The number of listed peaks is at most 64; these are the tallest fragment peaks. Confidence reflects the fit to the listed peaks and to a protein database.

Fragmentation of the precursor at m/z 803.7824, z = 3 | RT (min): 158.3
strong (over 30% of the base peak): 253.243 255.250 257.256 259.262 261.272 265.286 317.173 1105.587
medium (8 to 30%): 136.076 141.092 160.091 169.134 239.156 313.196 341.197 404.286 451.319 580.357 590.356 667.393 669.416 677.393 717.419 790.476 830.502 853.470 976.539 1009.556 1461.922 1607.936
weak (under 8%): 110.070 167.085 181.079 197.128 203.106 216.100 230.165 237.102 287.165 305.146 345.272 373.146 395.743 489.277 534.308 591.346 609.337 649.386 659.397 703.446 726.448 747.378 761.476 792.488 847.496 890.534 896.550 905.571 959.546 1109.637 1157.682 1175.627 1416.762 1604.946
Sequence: [+304.2071]-VSWLGEEPVVGVWSEK[+304.2071]
Estimated confidence: 99%
Alternative assignments: none found
Chemical formula: C100[13C]14H175N21[15N]4O31; Theoretical neutral mass: 2408.3237 Da; Error: +0.7 ppm; Matched intensity: 18%; Bond coverage: 11 of 15; Order not fixed by the main ion series: S2-W3, P8-V10, G11-V12
Peak annotations: 404.286 = b1, 451.319 = y1, 580.357 = y2, 649.386 = y3-H2O, 667.393 = y3, 677.393 = b3, 790.476 = b4, 847.496 = b5, 853.470 = y4, 976.539 = b6, 1009.556 = y6, 1105.587 = b7, 1416.762 = y10-NH3

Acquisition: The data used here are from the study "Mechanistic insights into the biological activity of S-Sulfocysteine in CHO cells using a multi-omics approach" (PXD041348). Species sampled: Cricetulus griseus. Proteolysis was carried out with trypsin. These spectra were measured on timsTOF Pro.